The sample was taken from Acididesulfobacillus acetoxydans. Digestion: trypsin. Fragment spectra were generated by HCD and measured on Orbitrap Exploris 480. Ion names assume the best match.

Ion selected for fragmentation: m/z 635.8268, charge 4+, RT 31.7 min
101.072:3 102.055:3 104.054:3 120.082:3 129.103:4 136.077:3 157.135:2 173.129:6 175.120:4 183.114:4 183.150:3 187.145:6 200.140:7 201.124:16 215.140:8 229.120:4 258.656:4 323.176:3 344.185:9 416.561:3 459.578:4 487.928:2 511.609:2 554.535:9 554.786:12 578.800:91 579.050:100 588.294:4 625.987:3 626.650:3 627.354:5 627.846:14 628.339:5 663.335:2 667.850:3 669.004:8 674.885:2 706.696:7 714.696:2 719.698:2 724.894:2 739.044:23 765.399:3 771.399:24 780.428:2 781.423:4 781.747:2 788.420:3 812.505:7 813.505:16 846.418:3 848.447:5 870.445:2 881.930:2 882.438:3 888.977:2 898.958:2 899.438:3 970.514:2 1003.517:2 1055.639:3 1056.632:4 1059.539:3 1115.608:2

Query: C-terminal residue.
Arginine, symbol R.

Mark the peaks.
y1 175.120
y4^2 258.656
y5^2 323.176
y10^3 416.561
y11^3 459.578
y14^2 846.418
y15^2 881.930
y15^3 588.294
y16^3 625.987
y17^3 669.004
y18^2 1059.539
y18^3 706.696
y19^3 739.044
y19^4 554.535
y20^3 771.399
y20^4 578.800
b2 229.120
a1 102.055
a2 201.124
imm. Q 101.072
imm. F 120.082
y19^4 isotope 554.786
y20^4 isotope 579.050
y15^2 isotope 882.438

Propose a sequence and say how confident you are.
EVPPLEIAGEEEGRLFEEGRQR (0.99)